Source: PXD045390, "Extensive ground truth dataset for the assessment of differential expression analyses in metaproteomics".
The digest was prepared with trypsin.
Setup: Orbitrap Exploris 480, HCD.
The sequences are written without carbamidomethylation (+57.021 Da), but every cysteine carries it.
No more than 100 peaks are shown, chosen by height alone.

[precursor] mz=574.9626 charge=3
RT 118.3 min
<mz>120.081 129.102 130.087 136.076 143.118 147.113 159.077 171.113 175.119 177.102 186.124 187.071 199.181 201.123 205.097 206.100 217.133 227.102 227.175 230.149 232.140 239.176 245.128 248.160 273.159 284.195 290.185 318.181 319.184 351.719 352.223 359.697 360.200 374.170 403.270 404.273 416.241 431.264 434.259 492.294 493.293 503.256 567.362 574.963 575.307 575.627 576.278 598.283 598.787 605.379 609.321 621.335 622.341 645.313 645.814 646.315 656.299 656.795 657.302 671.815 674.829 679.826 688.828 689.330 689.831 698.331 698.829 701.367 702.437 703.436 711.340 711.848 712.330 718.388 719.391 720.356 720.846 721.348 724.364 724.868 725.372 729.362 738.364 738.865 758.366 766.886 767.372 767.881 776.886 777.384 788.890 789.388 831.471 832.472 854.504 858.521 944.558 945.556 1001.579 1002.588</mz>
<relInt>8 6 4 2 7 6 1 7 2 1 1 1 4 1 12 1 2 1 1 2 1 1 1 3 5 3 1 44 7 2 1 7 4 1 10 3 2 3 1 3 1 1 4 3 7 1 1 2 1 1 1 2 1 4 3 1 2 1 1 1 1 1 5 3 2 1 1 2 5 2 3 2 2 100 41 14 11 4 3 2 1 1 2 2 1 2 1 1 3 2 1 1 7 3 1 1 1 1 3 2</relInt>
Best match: GLLPFPAINVNDSVTK plus a calcium ion in place of two protons (+37.947 Da), site not determined
Chance of being right: 0.40
Next best: other [0.60]
Neutral mass: 1721.866 Da
Assignments: F immonium at 120.081; y1-18 at 129.102; y1-17 at 130.087; a2 at 143.118; y1 at 147.113; b2 at 171.113; y2-18 at 230.149; y2 at 248.160; b3 at 284.195; y4 at 434.259; prec^3 at 574.963; y11^2 at 598.283; y11^2 M+1 at 598.787; y12^2 at 671.815; y13-18^2 at 711.340; y13-18^2 M+1 at 711.848; y14^2 at 776.886; y14^2 M+1 at 777.384